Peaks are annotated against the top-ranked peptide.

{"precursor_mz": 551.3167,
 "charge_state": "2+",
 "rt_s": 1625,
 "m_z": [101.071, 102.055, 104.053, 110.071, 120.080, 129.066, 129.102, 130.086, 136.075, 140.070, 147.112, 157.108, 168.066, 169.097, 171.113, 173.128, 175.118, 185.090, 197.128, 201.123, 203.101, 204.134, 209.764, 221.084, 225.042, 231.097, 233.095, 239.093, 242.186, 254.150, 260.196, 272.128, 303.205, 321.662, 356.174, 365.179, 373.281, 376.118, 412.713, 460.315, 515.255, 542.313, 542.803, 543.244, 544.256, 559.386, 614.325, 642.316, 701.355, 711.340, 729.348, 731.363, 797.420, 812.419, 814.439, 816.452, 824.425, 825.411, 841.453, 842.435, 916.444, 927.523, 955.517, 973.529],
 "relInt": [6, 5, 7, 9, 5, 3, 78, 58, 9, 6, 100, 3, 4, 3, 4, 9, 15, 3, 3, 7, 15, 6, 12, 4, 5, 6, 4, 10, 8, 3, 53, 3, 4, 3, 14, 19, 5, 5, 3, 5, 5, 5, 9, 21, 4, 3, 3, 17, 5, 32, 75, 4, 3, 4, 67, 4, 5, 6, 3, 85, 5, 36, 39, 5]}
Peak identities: immonium Q = 101.071, immonium E = 102.055, y1-H2O = 129.102, y1-NH3 = 130.086, y1 = 147.112, internal SI-CO = 173.128, internal SI = 201.123, y2-H2O = 242.186, y2 = 260.196, b4^2 = 272.128, b5^2 = 321.662, b6-H2O^2 = 356.174, b6^2 = 365.179, y3 = 373.281, b7-H2O^2 = 412.713, y4 = 460.315, a4 = 515.255, prec-H2O^2 = 542.313, prec-NH3^2 = 542.803, b4 = 543.244, y5 = 559.386, a5 = 614.325, b5 = 642.316, a6 = 701.355, b6-H2O = 711.340, b6 = 729.348, a7 = 814.439, b7-H2O = 824.425, b7-NH3 = 825.411, b7 = 842.435, y8-H2O = 927.523, b8 = 955.517
First choice: REQEVSILK [secure, 99%]
Modified residues: none | Chemical formula: C47H84N14O16 | Monoisotopic mass: 1100.6190 Da | Backbone bonds with an ion: 5 of 8 | Source protein: Myosin-9 (Myh9, Q8VDD5) | Position in protein: 1165-1173 | Organism: Mus musculus | Measured neutral mass: 1100.619 Da

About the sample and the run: Species of origin: Mus musculus. Sample details: material: primary hepatocytes; genotype: overexpression of human CHCHD2 (adenovirus); extract: co-immunoprecipitation eluate. Proteins were digested with trypsin. Measurements were performed with Q Exactive HF as the instrument.